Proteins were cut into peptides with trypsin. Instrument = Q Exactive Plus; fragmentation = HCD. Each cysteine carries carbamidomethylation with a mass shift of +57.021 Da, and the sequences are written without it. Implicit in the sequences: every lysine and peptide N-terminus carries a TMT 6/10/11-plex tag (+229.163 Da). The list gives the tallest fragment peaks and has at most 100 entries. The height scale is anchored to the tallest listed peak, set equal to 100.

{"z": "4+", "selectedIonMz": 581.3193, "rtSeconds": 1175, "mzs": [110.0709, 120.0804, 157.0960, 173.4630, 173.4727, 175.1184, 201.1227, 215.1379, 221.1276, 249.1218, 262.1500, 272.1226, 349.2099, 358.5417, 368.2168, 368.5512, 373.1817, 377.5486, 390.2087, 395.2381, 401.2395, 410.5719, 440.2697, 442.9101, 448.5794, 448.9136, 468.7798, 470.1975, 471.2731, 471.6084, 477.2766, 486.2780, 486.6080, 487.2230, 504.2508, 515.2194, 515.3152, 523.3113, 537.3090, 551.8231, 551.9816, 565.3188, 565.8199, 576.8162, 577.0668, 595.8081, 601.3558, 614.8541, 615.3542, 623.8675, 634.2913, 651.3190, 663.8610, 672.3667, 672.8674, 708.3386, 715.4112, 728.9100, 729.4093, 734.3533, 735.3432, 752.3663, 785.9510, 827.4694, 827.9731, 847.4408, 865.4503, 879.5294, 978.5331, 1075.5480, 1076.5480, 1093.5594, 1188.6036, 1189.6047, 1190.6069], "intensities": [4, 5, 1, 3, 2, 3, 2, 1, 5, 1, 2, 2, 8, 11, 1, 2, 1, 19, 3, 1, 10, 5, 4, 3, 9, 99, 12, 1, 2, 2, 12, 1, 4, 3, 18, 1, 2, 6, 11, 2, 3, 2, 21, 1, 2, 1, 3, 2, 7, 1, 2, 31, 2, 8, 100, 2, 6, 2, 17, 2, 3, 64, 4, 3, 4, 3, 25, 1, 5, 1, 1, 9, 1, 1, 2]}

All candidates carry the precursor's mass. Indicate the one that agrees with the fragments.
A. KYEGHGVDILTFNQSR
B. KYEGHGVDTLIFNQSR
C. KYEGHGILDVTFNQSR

Result: A, KYEGHGVDILTFNQSR. Matched b and y ions by option: 23 for A, 18 for B and 14 for C.

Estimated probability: 99%
Ion assignments:
110.07 Imm-H
120.08 Imm-F
157.10 internal-GV
175.12 y1
215.14 internal-LT
221.13 internal-TF-28
249.12 internal-TF
262.15 y2
272.12 internal-GVD
358.54 b5^3+
373.18 y3-17
377.55 b6^3+
390.21 y3
410.57 b7^3+
440.27 b3^2+
448.91 b8^3+
468.78 b4^2+
486.61 b9^3+
487.22 y4-17
504.25 y4
537.31 b5^2+
565.82 b6^2+
576.82 parent-18^4+
577.07 parent-17^4+
615.35 b7^2+
634.29 y5-17
651.32 y5
663.86 b8-18^2+
672.87 b8^2+
729.41 b9^2+
734.35 y6-18
735.34 y6-17
752.37 y6
785.95 b10^2+
827.47 b11-18^2+
827.97 b11-18^2+ isotope
847.44 y7-18
865.45 y7
879.53 b3
978.53 y8
1075.55 y9-18
1076.55 y9-18 isotope
1093.56 y9